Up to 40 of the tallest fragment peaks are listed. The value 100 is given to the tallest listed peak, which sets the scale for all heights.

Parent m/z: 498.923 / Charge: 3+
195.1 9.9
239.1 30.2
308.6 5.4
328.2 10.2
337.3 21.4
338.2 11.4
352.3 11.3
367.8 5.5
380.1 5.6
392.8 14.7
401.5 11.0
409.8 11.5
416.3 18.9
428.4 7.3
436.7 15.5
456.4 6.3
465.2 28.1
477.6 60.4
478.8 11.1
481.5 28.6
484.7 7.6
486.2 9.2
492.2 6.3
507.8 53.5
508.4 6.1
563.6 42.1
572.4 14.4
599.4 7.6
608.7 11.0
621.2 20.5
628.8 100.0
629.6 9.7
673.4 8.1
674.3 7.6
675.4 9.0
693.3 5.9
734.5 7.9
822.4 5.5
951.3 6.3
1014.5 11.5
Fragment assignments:
- y3 +LQR, 416.3
- y5 +EK, 673.4
- y5 2+, 337.3
- y8 +PDE, 1014.5
- y8 2+, 507.8
- y9 2+ +E, 572.4
- y10 2+ +L, 628.8
- b2 +TH, 239.1
- b3 +L, 352.3
- b4 +E, 481.5
- b6 +PD, 693.3
- b7 +E, 822.4
- b8 +E, 951.3
- y9-H2O 2+, 563.6
- b6-H2O, 675.4
Putative peptide: THLEPDEEKLQR, secure
Mods: none; Formula: C63H103N19O23; Cleavages seen: 7 of 11; Protein: Ribonuclease R (rnr, A0A136WAV5); Protein positions: 477-488; Neutral mass: 1493.747 Da; Residues whose order the peaks leave open: T1-H2, P5-D6, L10-R12

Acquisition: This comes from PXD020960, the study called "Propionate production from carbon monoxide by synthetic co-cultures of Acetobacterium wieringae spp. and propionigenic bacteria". The study's record names Acetobacterium wieringae and Anaerotignum neopropionicum DSM 3847. Digestion of the proteins employed trypsin. Tandem mass spectra were obtained on LTQ Orbitrap by means of CID fragmentation. Fragment masses are of low resolution, good to about 0.5 m/z.